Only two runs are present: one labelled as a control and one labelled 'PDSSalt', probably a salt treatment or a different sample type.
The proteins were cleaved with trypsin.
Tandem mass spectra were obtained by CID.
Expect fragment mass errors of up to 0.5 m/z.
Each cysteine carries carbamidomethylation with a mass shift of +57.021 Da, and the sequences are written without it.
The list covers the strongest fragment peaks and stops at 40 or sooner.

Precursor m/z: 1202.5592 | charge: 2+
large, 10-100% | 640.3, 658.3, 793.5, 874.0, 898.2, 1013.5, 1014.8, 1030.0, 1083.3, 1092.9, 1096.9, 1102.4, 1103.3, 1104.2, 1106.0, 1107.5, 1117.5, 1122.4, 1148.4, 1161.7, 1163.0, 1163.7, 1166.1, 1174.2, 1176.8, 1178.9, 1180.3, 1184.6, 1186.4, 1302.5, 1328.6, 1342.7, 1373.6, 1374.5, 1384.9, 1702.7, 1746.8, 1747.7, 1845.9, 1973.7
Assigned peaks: y11 = 1302.5; y12 = 1373.6; y15 = 1746.8; y15 2+ = 874.0; y16 = 1845.9; b7 = 658.3; b7-H2O = 640.3; b10-H2O = 1013.5; b13-H2O = 1328.6; b11 or y20 2+ = 1102.4; y12 isotope = 1374.5; y15 isotope = 1747.7
Putative IDs:
- VTGTAEVPYLADENADEDPELR (confidence 0.60)